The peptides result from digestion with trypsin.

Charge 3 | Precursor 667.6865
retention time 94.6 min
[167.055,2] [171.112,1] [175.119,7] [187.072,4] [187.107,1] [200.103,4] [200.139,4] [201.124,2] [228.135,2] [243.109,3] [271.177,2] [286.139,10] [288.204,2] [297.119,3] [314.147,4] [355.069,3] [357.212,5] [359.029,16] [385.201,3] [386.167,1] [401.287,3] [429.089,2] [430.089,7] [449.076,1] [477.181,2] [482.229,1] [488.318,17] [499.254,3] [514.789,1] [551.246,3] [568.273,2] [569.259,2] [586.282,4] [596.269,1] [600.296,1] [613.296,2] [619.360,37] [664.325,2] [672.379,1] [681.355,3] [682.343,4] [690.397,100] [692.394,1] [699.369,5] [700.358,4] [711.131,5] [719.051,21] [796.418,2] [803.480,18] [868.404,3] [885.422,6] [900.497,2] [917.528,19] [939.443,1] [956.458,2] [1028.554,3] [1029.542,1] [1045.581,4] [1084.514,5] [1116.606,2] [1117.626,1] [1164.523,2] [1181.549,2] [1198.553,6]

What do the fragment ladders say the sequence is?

Precursor (3+) at m/z 667.6865: neutral mass 2000.038 Da.

From a start of water plus a proton (19.018), the y ions read from the C-terminal end:
y1 175.119: +156.101 = R
y2 288.204: +113.085 = L/I
y3 401.287: +113.083 = L/I
y4 488.318: +87.031 = S
y5 619.360: +131.042 = M
y6 690.397: +71.037 = A
y7 803.480: +113.083 = L/I
y8 917.528: +114.048 = N
y9 1045.581: +128.053 = Q
y10 1116.606: +71.025 = A
What remains between the final y ion and the whole peptide (MH+)? 884.44 = residues not identified by this step

The b-ion series, read from the N-terminus, with a start of 1.007 (one proton):
b2 171.112: +170.105 = a gap (could be A + V, or G + L/I, in either order)
b3 286.139: +115.027 = D
b4 385.201: +99.062 = V
b5 499.254: +114.053 = N
b6 586.282: +87.028 = S
b7 699.369: +113.087 = L/I
b9 885.422: +186.053 = a gap (could be A + D, or E + G, in either order)
b10 956.458: +71.036 = A
b11 1084.514: +128.056 = Q
b12 1198.553: +114.039 = N

Together the steps give {170.105}DVNSL{186.053}AQNLAMSLLR, with each open stretch written as its mass. Any L could be I.

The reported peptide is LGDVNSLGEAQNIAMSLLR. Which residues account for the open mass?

LG accounts for the 170.105 gap (calc. 170.106).
GE accounts for the 186.053 gap (calc. 186.064).
The whole peptide comes to 2000.036 Da, against 2000.038 measured.

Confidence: firm, 99%
Labelled peaks: 690.397 y6 | 619.360 y5 | 917.528 y8 | 803.480 y7 | 488.318 y4 | 286.139 b3 | 175.119 y1 | 885.422 b9 | 1198.553 b12 | 699.369 b7 | 1084.514 b11 | 357.212 a4 | 586.282 b6 | 200.139 int NI-CO | 200.103 int AQ | 187.072 int GE | 682.343 b7-NH3 | 1045.581 y9 | 314.147 int AQN | 681.355 b7-H2O | 499.254 b5 | 401.287 y3 | 868.404 b9-NH3 | 1028.554 y9-NH3 | 385.201 b4 | 243.109 int QN | 228.135 int NI | 271.177 y2-NH3 | 201.124 int SL | 900.497 y8-NH3 | 1181.549 b12-NH3 | 569.259 b6-NH3 | 956.458 b10 | 1116.606 y10 | 288.204 y2 | 568.273 b6-H2O | 672.379 y6-H2O | 482.229 b5-NH3 | 171.112 b2 | 386.167 int GDVN | 514.789 y9-NH3^2 | 939.443 b10-NH3